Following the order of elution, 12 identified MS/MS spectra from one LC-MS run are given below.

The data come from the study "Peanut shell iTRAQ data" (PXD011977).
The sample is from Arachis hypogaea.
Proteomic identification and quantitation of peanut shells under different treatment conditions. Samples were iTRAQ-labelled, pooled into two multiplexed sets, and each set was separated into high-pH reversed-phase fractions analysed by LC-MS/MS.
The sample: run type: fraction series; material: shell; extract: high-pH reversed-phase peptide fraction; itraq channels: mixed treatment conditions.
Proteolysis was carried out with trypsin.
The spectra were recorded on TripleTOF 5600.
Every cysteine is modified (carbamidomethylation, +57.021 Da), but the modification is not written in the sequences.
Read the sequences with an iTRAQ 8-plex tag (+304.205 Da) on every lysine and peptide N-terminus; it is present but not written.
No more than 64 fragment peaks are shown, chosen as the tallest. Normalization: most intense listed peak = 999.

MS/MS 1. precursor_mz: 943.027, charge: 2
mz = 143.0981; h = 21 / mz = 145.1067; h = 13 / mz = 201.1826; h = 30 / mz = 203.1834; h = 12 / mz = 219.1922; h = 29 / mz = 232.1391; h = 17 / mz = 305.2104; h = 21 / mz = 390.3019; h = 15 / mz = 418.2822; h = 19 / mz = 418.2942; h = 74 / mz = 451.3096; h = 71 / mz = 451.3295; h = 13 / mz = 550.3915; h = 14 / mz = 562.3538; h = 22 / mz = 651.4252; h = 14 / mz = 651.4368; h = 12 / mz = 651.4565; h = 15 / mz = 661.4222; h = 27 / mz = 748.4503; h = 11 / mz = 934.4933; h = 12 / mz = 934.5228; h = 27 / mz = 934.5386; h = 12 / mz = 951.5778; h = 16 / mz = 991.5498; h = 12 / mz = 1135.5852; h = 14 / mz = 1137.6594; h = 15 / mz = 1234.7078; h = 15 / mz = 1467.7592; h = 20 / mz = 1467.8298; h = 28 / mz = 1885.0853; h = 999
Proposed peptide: ISGVSGEGSGVTVK (99%)
Modifications: only the fixed ones
Peak labels:
1885.0853,prec
418.2942,b1
451.3096,y1
661.4222,b4
934.5228,b7
562.3538,b3
951.5778,y7
1137.6594,y9
390.3019,a1
1135.5852,b10
550.3915,y2
651.4368,y3
991.5498,b8
934.5386,prec-NH3^2+
748.4503,b5

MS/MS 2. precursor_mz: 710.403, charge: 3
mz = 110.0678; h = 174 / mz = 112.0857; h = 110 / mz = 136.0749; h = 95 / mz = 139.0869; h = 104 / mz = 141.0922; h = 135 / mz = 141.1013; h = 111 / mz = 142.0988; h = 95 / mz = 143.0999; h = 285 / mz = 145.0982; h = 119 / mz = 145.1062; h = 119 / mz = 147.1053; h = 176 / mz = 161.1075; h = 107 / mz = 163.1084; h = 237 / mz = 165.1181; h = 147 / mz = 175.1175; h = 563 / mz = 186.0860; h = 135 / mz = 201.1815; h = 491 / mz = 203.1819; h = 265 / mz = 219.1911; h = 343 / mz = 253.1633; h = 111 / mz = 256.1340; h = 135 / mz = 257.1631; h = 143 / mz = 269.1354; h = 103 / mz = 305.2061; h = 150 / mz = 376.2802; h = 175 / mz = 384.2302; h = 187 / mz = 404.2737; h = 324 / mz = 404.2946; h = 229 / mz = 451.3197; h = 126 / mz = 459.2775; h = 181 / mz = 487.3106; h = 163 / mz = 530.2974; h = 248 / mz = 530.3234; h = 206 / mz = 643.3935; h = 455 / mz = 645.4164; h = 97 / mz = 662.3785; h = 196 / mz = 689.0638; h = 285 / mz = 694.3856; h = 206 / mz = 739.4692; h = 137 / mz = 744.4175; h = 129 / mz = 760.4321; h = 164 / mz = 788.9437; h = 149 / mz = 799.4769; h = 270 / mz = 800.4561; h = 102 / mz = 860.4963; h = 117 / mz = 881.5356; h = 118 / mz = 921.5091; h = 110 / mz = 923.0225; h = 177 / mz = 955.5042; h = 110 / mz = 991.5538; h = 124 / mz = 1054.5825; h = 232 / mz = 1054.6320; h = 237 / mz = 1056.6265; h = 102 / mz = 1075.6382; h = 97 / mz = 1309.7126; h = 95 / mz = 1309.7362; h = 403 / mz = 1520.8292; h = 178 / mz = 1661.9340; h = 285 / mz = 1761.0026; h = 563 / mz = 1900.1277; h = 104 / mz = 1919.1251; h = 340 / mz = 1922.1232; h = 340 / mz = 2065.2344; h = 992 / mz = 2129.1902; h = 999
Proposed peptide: VM(+15.99)LRPASPGTGVIAGGAVR (99%)
Modifications: oxidation on M2
Peak labels:
2129.1902,prec
175.1175,y1
643.3935,y7
404.2737,b1
1661.9340,y18-CH4SO
799.4769,y9
530.2974,y6
1054.5825,y12
694.3856,b11^2+
384.2302,y4-H2O
459.2775,b5^2+
376.2802,a1
257.1631,y2-NH3
186.0860,int. AGG
112.0857,Imm-R-NH3
800.4561,b13^2+
1075.6382,b7
1309.7126,y15

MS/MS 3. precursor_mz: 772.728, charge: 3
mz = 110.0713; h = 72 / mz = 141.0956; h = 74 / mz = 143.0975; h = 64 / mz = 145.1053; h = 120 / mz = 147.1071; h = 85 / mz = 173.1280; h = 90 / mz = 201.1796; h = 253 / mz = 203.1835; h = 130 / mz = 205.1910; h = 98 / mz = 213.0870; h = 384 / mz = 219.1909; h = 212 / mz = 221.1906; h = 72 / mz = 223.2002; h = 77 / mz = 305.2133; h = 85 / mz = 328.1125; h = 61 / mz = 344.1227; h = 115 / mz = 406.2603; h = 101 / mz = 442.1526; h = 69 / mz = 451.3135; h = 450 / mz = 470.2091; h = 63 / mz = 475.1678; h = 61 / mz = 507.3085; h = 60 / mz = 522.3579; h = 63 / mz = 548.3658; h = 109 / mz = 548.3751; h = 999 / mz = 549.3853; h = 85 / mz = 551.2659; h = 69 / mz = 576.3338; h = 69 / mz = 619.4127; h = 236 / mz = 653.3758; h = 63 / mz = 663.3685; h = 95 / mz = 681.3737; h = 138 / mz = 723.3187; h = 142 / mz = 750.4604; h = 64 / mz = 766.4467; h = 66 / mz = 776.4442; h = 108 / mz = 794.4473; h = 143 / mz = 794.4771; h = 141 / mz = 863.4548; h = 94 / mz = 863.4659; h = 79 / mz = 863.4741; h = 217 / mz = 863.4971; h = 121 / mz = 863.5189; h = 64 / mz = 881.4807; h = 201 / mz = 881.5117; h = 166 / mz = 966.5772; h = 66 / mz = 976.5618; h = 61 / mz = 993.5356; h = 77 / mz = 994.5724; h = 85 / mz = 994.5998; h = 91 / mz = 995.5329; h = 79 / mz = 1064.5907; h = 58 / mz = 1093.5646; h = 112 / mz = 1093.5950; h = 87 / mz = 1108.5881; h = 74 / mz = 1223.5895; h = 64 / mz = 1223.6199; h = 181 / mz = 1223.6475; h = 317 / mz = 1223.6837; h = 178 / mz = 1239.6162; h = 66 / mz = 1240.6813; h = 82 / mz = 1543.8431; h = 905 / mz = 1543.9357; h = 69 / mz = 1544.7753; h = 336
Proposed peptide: TTSSISIGGDPDMMAPK (98%)
Modifications: only the fixed ones
Peak labels:
548.3751,y2
451.3135,y1
1223.6475,b10
619.4127,y3
863.4741,b6-H2O
881.4807,b6
794.4473,b5
681.3737,b4
1093.5646,y7
776.4442,b5-H2O
406.2603,b1
663.3685,b4-H2O
305.2133,whole tag
994.5724,b7
576.3338,b3-H2O
966.5772,a7
750.4604,y4
653.3758,a4
976.5618,b7-H2O
328.1125,int. DPD
475.1678,int. PDMM
507.3085,b2

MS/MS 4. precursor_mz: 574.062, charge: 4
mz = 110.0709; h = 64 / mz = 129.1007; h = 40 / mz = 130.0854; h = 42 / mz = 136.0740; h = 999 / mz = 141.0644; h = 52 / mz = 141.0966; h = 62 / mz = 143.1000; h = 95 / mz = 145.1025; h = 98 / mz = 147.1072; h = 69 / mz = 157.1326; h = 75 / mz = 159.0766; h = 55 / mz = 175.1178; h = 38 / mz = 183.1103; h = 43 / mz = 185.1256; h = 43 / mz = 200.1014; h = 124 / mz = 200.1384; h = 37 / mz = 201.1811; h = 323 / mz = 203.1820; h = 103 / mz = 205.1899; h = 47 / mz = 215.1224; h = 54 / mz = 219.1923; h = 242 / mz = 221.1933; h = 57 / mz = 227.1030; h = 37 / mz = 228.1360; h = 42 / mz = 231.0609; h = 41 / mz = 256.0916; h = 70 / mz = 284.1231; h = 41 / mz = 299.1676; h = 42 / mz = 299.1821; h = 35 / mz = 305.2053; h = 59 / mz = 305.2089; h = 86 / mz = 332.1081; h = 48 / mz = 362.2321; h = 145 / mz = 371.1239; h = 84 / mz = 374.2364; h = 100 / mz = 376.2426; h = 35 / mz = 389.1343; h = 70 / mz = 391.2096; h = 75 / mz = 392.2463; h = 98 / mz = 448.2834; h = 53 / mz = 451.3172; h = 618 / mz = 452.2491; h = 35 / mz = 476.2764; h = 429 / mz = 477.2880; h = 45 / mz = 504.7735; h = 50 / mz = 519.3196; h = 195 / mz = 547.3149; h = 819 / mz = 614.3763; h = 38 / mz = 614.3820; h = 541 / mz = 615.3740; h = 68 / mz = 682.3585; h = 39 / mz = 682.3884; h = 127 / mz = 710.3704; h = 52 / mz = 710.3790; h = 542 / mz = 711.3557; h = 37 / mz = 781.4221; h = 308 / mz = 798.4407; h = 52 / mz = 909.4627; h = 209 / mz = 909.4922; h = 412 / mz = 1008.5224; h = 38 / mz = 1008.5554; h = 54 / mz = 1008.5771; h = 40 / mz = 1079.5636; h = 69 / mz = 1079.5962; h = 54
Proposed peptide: GNAYAQVAIGTDDVYK (99%)
Modifications: only the fixed ones
Peak labels:
136.0740,Imm-Y
547.3149,b3
451.3172,y1
710.3790,b4
614.3820,y2
476.2764,b2
909.4922,y14^2+
781.4221,b5
909.4627,b6
519.3196,a3
362.2321,b1
200.1014,int. AQ
1079.5636,b8
159.0766,int. GT
1008.5554,b7
448.2834,a2
141.0644,int. GT-H2O
332.1081,int. TDD
228.1360,int. QV
231.0609,int. DD
200.1384,int. QV-CO
299.1821,y2-NH3^2+

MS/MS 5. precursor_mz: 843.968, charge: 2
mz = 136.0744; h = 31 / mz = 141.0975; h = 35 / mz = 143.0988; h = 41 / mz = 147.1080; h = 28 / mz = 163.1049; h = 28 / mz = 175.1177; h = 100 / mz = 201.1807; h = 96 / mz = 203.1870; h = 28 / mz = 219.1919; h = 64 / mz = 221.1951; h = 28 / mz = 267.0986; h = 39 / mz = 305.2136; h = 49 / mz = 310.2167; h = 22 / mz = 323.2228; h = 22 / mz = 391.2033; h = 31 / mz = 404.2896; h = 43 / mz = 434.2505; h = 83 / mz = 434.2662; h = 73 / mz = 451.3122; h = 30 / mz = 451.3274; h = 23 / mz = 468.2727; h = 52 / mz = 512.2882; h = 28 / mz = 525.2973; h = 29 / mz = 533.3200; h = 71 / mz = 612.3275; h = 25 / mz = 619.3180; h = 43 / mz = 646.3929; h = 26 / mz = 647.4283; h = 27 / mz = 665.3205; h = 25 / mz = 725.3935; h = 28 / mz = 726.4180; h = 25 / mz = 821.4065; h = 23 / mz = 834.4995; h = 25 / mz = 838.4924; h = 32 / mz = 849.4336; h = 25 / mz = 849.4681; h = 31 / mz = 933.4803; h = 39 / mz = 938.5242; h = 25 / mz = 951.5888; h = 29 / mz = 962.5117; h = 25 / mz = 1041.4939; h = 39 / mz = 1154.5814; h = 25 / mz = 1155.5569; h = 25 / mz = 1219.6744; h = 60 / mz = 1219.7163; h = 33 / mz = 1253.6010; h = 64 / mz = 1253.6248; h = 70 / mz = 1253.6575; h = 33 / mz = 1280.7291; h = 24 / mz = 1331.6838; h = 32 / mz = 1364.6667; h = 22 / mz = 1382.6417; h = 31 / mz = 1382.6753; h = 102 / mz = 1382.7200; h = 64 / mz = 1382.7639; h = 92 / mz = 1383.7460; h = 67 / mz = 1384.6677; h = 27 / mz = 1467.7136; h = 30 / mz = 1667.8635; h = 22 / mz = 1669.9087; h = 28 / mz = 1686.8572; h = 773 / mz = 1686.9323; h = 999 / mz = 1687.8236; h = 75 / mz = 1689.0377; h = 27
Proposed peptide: YGSLIIATGSSASR (90%)
Modifications: only the fixed ones
Peak labels:
1686.9323,prec
175.1177,y1
1219.6744,y13
468.2727,b1
305.2136,whole tag
838.4924,b5
136.0744,Imm-Y
951.5888,b6
525.2973,b2
849.4336,y9
612.3275,b3
962.5117,y10
665.3205,y7

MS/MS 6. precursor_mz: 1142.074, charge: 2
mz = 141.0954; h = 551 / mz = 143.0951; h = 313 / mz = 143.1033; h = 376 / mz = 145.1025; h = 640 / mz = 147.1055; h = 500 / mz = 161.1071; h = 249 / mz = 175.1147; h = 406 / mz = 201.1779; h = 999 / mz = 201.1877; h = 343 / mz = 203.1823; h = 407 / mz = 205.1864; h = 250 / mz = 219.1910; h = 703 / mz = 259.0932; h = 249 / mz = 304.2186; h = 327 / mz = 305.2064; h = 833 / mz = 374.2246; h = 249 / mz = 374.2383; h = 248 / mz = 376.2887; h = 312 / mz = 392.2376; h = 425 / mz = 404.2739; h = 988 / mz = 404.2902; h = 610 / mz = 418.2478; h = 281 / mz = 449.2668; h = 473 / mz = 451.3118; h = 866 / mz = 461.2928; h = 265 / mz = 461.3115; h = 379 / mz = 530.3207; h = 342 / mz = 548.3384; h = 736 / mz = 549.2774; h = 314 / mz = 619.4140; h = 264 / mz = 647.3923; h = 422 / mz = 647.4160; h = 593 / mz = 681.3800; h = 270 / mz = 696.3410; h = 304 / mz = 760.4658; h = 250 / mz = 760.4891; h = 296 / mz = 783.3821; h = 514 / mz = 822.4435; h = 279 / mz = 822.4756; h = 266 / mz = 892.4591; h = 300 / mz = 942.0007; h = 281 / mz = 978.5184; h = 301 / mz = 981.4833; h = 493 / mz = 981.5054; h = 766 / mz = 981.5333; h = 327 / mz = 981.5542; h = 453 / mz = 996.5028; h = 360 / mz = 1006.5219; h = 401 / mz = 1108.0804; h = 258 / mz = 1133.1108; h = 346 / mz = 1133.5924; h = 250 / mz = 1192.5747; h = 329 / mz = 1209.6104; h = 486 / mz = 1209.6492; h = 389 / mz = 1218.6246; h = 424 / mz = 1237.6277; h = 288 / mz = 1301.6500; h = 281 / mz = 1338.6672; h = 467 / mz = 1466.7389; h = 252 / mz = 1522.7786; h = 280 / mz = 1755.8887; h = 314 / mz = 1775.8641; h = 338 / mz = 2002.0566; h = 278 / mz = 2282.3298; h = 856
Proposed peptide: VGSVLGQENVNVSFMSVGR (99%)
Modifications: only the fixed ones
Peak labels:
404.2739,b1
548.3384,b3
783.3821,y7
1209.6104,y11
1338.6672,y12
647.3923,b4
461.3115,b2
996.5028,y9
1133.1108,prec-H2O^2+
530.3207,b3-H2O
1192.5747,y11-NH3
549.2774,y5
376.2887,a1
696.3410,y6
760.4891,b5
418.2478,y4
619.4140,a4
1133.5924,prec-NH3^2+

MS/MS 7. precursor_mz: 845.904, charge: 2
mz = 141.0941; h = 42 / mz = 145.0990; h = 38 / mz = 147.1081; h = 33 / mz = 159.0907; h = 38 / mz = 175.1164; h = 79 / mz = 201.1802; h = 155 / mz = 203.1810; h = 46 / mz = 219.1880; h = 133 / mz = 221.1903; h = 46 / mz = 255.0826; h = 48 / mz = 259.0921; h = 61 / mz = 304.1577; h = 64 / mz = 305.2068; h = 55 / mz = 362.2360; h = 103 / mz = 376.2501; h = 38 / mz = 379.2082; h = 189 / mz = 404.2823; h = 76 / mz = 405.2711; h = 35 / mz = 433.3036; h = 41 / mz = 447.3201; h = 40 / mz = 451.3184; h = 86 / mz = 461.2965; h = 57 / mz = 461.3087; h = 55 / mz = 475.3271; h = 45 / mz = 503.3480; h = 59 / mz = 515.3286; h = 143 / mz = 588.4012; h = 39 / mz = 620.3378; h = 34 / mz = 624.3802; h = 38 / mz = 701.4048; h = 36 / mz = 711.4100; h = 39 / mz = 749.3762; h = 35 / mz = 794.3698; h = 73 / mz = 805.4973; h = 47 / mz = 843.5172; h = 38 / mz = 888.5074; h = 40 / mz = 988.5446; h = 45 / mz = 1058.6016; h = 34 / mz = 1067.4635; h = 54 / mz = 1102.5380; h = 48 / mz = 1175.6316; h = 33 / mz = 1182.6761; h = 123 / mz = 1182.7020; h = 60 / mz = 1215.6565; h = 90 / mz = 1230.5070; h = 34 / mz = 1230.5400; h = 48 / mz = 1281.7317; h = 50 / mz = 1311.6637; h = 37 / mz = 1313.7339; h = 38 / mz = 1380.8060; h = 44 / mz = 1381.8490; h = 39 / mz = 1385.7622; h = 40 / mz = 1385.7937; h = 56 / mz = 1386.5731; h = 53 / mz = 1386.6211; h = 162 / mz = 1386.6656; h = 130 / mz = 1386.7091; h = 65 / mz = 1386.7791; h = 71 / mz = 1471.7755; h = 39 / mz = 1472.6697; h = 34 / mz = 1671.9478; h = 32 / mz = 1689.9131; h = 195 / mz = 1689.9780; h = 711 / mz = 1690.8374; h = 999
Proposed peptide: GVYSWGWGDFGR (90%)
Modifications: only the fixed ones
Peak labels:
1690.8374,prec
379.2082,y3
362.2360,b1
175.1164,y1
794.3698,y7
461.2965,b2
1067.4635,y9
1230.5400,y10
433.3036,a2
711.4100,b4
159.0907,Imm-W

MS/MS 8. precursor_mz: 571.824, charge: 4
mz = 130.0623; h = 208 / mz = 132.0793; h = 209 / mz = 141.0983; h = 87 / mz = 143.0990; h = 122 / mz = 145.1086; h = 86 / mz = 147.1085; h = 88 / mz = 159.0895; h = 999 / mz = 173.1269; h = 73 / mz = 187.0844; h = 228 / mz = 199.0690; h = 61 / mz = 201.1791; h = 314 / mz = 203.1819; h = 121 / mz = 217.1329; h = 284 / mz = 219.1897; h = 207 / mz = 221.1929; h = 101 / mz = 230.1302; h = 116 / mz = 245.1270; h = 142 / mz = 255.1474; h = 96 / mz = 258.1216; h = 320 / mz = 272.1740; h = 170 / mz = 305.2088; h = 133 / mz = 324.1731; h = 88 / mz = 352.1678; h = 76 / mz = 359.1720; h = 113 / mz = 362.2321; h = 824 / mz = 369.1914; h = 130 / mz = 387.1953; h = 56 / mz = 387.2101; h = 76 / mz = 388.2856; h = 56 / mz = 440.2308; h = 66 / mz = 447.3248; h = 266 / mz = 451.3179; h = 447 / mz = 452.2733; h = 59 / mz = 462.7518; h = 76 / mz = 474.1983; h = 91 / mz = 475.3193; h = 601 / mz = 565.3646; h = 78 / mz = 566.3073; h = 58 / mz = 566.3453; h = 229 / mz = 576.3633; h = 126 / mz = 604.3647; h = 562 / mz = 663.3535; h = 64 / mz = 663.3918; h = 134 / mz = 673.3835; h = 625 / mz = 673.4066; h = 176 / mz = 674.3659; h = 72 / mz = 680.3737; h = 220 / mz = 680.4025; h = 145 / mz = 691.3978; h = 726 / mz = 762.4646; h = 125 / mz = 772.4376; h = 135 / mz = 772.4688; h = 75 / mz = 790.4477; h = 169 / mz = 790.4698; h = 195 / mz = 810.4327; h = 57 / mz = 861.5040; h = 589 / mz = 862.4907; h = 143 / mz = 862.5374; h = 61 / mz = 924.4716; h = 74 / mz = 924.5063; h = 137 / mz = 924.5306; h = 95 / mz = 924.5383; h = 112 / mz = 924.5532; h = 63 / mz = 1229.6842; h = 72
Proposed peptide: GLESVAWLSLPFNDK (99%)
Modifications: only the fixed ones
Peak labels:
159.0895,Imm-W
362.2321,b1
691.3978,b4
673.3835,b4-H2O
475.3193,b2
861.5040,b6
604.3647,b3
451.3179,y1
258.1216,int. AW
217.1329,int. PF-CO
447.3248,a2
566.3453,y2
790.4698,b5
245.1270,int. PF
924.5063,y5
772.4376,b5-H2O
576.3633,a3
762.4646,a5
230.1302,int. AW-CO
359.1720,int. PFN
474.1983,int. PFND
462.7518,y5^2+
1229.6842,b9-H2O
663.3535,y3-NH3
810.4327,y4-NH3

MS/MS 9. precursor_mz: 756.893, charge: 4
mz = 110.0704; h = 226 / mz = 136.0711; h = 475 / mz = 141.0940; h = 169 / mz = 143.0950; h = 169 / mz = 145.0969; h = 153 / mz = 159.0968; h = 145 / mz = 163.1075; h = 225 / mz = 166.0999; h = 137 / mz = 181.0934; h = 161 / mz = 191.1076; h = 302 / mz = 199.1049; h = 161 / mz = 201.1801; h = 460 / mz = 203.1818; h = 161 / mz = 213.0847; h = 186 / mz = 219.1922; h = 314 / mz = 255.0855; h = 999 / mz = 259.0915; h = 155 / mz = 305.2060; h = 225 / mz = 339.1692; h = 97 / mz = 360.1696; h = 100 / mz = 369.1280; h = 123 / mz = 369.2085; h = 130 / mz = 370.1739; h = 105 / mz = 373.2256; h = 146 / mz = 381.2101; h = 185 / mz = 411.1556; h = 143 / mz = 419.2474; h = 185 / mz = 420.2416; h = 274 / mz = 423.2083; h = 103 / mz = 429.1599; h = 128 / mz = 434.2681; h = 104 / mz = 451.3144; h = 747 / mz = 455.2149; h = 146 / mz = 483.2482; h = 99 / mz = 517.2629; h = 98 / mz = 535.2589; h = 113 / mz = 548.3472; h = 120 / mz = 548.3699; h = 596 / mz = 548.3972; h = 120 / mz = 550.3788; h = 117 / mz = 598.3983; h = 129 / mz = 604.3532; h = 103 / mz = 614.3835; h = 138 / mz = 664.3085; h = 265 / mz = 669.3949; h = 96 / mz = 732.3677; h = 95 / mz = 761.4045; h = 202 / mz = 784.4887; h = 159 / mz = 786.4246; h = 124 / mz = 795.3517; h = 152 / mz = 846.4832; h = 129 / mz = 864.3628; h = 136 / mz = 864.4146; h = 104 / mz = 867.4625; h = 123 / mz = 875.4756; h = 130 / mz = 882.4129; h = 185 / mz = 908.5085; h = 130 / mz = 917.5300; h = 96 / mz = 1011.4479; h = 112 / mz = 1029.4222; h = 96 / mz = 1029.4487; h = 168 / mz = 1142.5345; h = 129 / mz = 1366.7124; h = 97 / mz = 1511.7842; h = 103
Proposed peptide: DDEMSFIPTLSVPSNALSFAFK (90%)
Modifications: only the fixed ones
Peak labels:
451.3144,y1
420.2416,b1
664.3085,b3
1029.4487,b6
795.3517,b4
864.3628,b5-H2O
1142.5345,b7
598.3983,y2
535.2589,b2
1011.4479,b6-H2O
517.2629,b2-H2O

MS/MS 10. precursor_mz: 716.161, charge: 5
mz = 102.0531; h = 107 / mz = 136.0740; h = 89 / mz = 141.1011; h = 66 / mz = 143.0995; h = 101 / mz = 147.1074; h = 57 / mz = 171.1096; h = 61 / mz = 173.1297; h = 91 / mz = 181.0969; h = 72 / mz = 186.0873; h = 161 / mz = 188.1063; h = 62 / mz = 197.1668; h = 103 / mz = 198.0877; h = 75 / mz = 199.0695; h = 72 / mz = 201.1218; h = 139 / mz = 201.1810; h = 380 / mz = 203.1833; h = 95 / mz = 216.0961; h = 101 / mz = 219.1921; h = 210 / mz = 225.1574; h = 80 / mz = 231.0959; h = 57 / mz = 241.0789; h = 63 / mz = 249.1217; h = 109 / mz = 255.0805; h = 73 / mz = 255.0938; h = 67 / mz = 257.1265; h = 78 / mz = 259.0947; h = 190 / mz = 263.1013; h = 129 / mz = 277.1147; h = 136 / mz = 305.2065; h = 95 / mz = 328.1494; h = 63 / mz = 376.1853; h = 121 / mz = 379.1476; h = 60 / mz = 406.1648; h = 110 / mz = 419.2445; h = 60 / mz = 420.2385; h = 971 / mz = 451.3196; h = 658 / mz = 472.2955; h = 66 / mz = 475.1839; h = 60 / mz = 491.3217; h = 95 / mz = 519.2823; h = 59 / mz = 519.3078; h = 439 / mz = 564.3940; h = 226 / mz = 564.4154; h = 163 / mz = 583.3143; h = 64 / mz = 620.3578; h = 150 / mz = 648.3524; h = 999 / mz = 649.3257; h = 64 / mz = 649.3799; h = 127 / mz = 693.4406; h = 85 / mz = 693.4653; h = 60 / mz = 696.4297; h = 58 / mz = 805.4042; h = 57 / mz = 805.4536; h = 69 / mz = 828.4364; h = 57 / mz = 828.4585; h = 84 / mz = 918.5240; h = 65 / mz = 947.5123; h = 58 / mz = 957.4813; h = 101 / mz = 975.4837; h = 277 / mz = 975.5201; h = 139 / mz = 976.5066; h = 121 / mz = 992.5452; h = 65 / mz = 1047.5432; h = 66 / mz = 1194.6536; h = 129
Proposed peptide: DVEPTEFEESIGQALFDLENTNTELK (90%)
Modifications: only the fixed ones
Peak labels:
648.3524,b3
420.2385,b1
451.3196,y1
519.3078,b2
975.4837,b6
564.3940,y2
186.0873,int. GQ
620.3578,a3
201.1218,int. SI
263.1013,int. FD
376.1853,int. LFD
216.0961,int. NT
957.4813,b6-H2O
491.3217,a2
173.1297,int. SI-CO
693.4406,y3
198.0877,int. NT-H2O
992.5452,y6-NH3
328.1494,int. EPT
231.0959,int. TE
828.4364,b5-H2O

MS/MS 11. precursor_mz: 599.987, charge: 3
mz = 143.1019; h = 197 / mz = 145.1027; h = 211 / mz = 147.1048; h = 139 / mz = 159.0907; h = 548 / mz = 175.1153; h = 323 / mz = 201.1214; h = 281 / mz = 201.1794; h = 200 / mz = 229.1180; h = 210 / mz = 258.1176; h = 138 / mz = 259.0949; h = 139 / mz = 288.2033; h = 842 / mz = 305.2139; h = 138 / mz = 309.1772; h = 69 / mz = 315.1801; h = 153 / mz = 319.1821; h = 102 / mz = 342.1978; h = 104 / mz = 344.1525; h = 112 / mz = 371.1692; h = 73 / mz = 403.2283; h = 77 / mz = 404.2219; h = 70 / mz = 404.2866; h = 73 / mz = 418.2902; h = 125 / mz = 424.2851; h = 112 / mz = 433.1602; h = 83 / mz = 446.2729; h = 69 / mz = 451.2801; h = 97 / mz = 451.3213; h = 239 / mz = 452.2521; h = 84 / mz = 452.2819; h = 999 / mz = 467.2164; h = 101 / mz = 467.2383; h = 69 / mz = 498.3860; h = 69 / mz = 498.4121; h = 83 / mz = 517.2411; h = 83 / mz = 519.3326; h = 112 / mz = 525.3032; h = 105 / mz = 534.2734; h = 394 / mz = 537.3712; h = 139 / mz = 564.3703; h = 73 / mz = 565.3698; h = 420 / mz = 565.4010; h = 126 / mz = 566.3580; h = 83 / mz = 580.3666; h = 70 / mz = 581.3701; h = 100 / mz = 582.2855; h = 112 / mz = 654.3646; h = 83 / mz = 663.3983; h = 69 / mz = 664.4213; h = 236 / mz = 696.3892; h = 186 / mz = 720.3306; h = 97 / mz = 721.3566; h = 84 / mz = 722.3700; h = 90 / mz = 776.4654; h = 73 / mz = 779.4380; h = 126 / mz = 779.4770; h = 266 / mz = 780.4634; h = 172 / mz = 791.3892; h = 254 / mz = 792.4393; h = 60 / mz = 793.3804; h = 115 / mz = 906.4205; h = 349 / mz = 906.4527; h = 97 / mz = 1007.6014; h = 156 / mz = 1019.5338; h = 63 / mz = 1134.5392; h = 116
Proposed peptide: FLVDIDAWMDLR (98%)
Modifications: only the fixed ones
Peak labels:
452.2819,b1
288.2033,y2
159.0907,Imm-W
565.3698,b2
534.2734,y4
906.4205,y7
791.3892,y6
664.4213,b3
229.1180,int. DI
537.3712,a2
305.2139,whole tag
1134.5392,y9
424.2851,a1
517.2411,y4-NH3
403.2283,y3

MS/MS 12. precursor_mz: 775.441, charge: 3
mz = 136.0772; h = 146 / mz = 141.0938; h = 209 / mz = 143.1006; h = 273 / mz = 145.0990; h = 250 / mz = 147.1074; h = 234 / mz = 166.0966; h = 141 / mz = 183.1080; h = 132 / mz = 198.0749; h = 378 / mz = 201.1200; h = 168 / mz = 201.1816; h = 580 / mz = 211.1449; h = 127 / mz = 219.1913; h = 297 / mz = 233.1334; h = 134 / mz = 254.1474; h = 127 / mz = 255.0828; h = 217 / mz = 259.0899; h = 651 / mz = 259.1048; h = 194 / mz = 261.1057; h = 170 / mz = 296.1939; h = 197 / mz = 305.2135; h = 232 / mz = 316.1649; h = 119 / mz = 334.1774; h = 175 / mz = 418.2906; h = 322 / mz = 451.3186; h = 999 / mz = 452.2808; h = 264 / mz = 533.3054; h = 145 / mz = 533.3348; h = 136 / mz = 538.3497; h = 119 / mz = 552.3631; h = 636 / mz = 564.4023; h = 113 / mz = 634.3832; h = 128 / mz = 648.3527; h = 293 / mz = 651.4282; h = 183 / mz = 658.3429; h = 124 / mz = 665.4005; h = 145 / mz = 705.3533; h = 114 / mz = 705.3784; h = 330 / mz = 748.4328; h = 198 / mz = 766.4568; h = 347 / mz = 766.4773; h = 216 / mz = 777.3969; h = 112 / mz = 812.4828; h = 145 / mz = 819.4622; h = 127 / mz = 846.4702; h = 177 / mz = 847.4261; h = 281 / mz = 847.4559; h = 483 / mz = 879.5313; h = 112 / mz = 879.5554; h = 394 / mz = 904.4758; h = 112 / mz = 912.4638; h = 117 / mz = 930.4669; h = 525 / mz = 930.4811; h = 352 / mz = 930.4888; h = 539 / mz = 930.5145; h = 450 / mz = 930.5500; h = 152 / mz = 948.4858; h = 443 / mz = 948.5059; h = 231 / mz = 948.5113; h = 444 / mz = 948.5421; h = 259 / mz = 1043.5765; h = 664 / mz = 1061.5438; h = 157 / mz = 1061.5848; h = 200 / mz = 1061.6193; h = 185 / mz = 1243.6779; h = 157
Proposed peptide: LDDGAATILSAILDVTK (99%)
Modifications: only the fixed ones
Peak labels:
451.3186,y1
1043.5765,b8-H2O
552.3631,y2
847.4559,b6
948.4858,b7
879.5554,y5
930.4811,b7-H2O
766.4568,y4
705.3784,b4
418.2906,b1
648.3527,b3
305.2135,whole tag
1061.5848,b8
651.4282,y3
1243.6779,b10-H2O